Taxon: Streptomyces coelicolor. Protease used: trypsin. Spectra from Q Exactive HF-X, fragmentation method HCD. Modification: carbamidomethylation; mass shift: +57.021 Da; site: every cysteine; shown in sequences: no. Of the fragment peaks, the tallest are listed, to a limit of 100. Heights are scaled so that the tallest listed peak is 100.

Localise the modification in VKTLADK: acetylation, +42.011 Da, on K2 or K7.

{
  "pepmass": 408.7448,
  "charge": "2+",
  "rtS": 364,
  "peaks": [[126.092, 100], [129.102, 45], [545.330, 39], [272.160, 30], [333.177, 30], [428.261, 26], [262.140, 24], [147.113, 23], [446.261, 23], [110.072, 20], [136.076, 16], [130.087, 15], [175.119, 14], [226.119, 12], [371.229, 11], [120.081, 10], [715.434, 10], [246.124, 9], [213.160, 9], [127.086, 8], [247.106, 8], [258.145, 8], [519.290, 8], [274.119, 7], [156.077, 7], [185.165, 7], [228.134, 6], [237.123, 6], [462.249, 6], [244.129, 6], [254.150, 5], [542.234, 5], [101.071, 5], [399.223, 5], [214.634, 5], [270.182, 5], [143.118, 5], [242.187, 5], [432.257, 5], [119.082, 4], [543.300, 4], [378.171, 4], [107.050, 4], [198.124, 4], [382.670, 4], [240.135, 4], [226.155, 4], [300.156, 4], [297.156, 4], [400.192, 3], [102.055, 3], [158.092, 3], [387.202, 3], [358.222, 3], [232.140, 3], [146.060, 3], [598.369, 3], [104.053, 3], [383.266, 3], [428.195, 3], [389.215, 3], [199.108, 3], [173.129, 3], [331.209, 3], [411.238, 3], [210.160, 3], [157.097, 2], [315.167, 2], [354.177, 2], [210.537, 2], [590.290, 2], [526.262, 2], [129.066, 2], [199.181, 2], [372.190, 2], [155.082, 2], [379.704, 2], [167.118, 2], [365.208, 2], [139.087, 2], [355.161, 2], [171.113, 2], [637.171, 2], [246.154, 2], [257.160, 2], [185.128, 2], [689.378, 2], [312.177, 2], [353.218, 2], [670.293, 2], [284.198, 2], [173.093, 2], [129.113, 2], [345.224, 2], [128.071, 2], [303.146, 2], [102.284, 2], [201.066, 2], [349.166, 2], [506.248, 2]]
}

K2 accounts for y1 at 147.113, y2 at 262.140 and y3 at 333.177, which K7 cannot do. Site: K2. Peptide: VK[Acetyl]TLADK.

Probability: 95%
Assigned peaks: immonium K(ac)-NH3 at 126.092, y1-H2O at 129.102, y1-NH3 at 130.087, immonium K(ac) at 143.118, y1 at 147.113, a2 at 242.187, y2-H2O at 244.129, y2 at 262.140, b2 at 270.182, y3-H2O at 315.167, y3 at 333.177, b3-H2O at 353.218, b3 at 371.229, y4 at 446.261